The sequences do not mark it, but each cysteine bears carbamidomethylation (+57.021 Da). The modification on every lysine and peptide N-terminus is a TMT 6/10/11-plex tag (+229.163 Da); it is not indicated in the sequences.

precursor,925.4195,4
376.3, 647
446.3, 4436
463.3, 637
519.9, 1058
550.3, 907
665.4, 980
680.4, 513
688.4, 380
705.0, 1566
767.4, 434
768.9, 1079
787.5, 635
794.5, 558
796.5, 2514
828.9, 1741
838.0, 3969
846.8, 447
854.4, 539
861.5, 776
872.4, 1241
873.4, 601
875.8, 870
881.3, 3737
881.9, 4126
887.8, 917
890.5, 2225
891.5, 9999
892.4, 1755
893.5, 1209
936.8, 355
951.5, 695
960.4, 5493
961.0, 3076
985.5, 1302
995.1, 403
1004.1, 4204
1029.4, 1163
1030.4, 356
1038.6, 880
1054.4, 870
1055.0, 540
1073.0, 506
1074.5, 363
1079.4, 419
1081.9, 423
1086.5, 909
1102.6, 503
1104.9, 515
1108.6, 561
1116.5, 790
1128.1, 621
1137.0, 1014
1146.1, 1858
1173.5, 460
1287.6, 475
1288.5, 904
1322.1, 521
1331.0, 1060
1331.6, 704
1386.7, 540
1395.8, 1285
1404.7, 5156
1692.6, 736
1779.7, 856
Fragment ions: y(1)+ 376.3, b(2)+ 446.3, y(2)+ 463.3, y(7)++ 519.9, y(3)+ 550.3, y(4)+ 665.4, b(4)+ 680.4, y(11)++ 705.0, b(5)+ 767.4, y(12)++ 768.9, y(5)+ 794.5, b(13)++ 796.5, b(6)+ 854.4, y(14)++ 861.5, b(15)-H2O++ 881.3, b(15)++ 890.5, y(6)+ 891.5, y(6)+ 13C 892.4, y(16)-H2O++ 951.5, y(16)++ 960.4, b(7)+ 985.5, y(17)-H2O++ 995.1, y(17)++ 1004.1, y(7)+ 1038.6, y(18)++ 1054.4, b(19)-H2O++ 1073.0, b(19)++ 1081.9, b(8)+ 1086.5, b(20)-H2O++ 1137.0, b(20)++ 1146.1, b(9)+ 1173.5, b(10)+ 1288.5, b(24)-H2O++ 1322.1, b(24)++ 1331.0, b(25)-H2O++ 1395.8, b(25)++ 1404.7, b(14)+ 1692.6, b(15)+ 1779.7
ID: TDSFSSMTSDSDTTSPTGQQPSDAFPEDSSK (prob. 0.99)
Modifications: only the fixed ones
Elemental formula: C147[13C]8H238N36[15N]2O64S
Theoretical neutral mass: 3697.6467 Da
Cleavages seen: 21 of 30
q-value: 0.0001
Protein's organism: Homo sapiens
Residues the ladder does not order: T1-D2, S3-F4, S11-T13, P16-T17, G18-Q19, P21-A24

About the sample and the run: Sample: Homo sapiens. Conditions of this sample: run type: fraction series; strain: Jurkat; material: cells; health: T-cell acute lymphoblastic leukemia cell line; time: 4 hours; tmt channels: vehicle (DMSO) x3, ALV1 1 µM, ALV2 1 µM; fraction: 6. Cleaved with trypsin. Data were collected with CID fragmentation on Orbitrap Fusion Lumos. Fragment masses are of low resolution, good to about 0.5 m/z.